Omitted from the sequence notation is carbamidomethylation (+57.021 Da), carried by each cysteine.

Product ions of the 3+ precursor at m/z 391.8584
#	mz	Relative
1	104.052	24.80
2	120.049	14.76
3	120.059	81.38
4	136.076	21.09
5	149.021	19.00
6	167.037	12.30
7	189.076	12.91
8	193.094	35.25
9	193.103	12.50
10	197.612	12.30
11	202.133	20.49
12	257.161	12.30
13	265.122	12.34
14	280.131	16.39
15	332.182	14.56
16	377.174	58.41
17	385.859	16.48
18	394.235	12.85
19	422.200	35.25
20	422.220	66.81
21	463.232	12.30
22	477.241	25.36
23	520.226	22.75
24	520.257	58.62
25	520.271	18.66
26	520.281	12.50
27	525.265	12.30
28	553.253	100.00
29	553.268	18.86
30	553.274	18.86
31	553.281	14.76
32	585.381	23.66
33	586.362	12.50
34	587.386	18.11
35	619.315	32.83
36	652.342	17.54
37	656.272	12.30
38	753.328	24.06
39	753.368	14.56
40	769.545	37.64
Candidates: no peptide assigned

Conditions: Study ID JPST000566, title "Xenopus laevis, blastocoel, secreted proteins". The sample was taken from Xenopus laevis. Cleaved with trypsin.